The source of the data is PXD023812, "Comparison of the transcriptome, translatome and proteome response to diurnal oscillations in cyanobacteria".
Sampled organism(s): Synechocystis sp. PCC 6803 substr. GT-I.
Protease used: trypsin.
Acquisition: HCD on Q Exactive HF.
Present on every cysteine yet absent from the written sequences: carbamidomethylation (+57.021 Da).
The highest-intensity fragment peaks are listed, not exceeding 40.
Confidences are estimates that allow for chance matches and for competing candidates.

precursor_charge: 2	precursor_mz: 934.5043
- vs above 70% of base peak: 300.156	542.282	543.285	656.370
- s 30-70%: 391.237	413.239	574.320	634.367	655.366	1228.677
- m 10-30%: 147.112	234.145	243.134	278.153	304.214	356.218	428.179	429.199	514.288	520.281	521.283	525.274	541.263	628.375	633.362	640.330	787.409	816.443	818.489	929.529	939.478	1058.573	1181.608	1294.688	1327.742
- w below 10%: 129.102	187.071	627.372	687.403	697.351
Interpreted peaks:
147.112  y1
234.145  y2
574.320  y6
687.403  y7
816.443  y8
929.529  y9
1058.573  y10
1228.677  y12
1327.742  y13
541.263  b5
640.330  b6
697.351  b7
939.478  b9
1181.608  b11
1294.688  b12
129.102  y1-H2O
655.366  y13-H2O++
300.156  int. GLE
356.218  int. LEI
413.239  int. GLEI
428.179  int. PDSQ
Sequence: LPDSQVGLEIEIPATASK
Confidence: near certain
Next best: nothing close
Modified residues: none
Formula: C82H138N20O29
Precursor error: +0.1 ppm
Share of listed intensity explained: 46%
Cleavages seen: 10 of 17
Neutral mass: 1866.994 Da